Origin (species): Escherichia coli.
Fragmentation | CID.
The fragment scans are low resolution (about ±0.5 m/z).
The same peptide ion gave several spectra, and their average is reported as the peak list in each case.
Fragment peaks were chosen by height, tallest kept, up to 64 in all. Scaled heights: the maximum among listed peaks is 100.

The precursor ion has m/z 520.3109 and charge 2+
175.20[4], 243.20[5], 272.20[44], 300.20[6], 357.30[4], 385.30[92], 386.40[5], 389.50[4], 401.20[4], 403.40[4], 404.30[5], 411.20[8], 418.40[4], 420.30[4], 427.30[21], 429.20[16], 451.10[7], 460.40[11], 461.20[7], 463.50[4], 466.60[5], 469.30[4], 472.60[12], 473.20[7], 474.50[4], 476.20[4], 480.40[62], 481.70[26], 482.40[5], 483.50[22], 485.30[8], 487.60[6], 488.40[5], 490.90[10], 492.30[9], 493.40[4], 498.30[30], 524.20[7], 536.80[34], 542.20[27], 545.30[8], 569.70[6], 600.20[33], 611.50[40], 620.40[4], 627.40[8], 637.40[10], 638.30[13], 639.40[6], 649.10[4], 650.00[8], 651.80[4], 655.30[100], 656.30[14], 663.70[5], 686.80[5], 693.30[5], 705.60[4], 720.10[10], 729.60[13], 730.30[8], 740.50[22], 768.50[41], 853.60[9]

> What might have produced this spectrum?
GELEILLPR, 99%

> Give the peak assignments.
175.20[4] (y1), 243.20[5] (n/a), 272.20[44] (y2 or a3), 300.20[6] (b3), 357.30[4] (n/a), 385.30[92] (y3), 386.40[5] (y3 iso1), 389.50[4] (n/a), 401.20[4] (a4), 403.40[4] (n/a), 404.30[5] (n/a), 411.20[8] (b4-H2O), 418.40[4] (n/a), 420.30[4] (n/a), 427.30[21] (y7++), 429.20[16] (b4), 451.10[7] (n/a), 460.40[11] (n/a), 461.20[7] (n/a), 463.50[4] (n/a), 466.60[5] (n/a), 469.30[4] (n/a), 472.60[12] (n/a), 473.20[7] (n/a), 474.50[4] (n/a), 476.20[4] (n/a), 480.40[62] (n/a), 481.70[26] (n/a), 482.40[5] (n/a), 483.50[22] (n/a), 485.30[8] (n/a), 487.60[6] (n/a), 488.40[5] (n/a), 490.90[10] (n/a), 492.30[9] (y8++), 493.40[4] (n/a), 498.30[30] (y4), 524.20[7] (b5-H2O), 536.80[34] (n/a), 542.20[27] (b5), 545.30[8] (n/a), 569.70[6] (n/a), 600.20[33] (n/a), 611.50[40] (y5), 620.40[4] (n/a), 627.40[8] (a6), 637.40[10] (b6-H2O), 638.30[13] (n/a), 639.40[6] (n/a), 649.10[4] (n/a), 650.00[8] (n/a), 651.80[4] (n/a), 655.30[100] (b6), 656.30[14] (b6 iso1), 663.70[5] (n/a), 686.80[5] (n/a), 693.30[5] (n/a), 705.60[4] (n/a), 720.10[10] (n/a), 729.60[13] (n/a), 730.30[8] (n/a), 740.50[22] (y6), 768.50[41] (b7), 853.60[9] (y7)

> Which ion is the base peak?
The ion b6 accounts for m/z 655.30: the first 6 residues (GELEIL), charge 1+.

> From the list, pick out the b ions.
b3, b4, b5, b6 and b7.